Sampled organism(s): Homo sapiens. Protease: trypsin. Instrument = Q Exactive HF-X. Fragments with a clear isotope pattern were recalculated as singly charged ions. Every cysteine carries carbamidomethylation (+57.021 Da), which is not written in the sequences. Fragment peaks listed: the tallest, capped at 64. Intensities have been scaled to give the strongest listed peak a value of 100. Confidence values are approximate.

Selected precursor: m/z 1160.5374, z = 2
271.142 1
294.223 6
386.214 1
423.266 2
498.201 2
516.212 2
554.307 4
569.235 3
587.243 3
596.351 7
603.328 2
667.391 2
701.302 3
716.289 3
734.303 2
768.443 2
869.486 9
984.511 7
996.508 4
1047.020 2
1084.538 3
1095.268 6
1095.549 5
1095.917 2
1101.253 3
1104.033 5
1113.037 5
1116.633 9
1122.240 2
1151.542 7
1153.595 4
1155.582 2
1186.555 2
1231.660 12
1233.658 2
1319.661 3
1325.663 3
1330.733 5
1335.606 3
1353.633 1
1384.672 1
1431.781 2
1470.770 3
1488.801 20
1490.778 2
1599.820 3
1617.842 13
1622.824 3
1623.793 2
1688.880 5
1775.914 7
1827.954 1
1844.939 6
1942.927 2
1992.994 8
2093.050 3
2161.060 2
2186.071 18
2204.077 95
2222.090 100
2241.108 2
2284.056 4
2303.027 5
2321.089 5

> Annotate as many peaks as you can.
294.223 y2 +LR[Label:13C(6)], 423.266 y3 +E, 554.307 y4 +M, 667.391 y5 +I, 768.443 y6 +T, 869.486 y7 +T, 984.511 y8 +D, 1116.633 y9 +K[Label:2H(4)], 1231.660 y10 +D, 1330.733 y11 +V, 1431.781 y12 +T, 1488.801 y13 +G, 1617.842 y14 +E, 1688.880 y15 +A, 1775.914 y16 +S, 1942.927 y17 +S[Phospho], 1599.820 y14-H2O, 1844.939 y17-H3PO4, 996.508 y18-H3PO4 2+, 2093.050 y19-H3PO4, 1047.020 y19-H3PO4 2+, 734.303 b7-H3PO4, 1151.542 precursor-H2O 2+

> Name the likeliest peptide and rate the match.
  ETFS[Phospho]SAEGTVDK[Label:2H(4)]DTTIMELR[Label:13C(6)] [good]
  ET[Phospho]FSSAEGTVDK[Label:2H(4)]DTTIMELR[Label:13C(6)] [speculative]
The peaks do not settle the modification site.

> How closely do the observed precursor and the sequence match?
The expected m/z is 1160.5366, making the error +0.7 ppm.

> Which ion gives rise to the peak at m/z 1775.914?
m/z 1775.914 is due to y16, that is, the last 16 residues (SAEGTVDKDTTIMELR), charge 1+.

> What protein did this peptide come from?
Transcriptional regulator ATRX (ATRX, P46100), residues 886 to 905.

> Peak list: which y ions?
y2, y3, y4, y5, y6, y7, y8, y9, y10, y11, y12, y13, y14, y15, y16 and y17.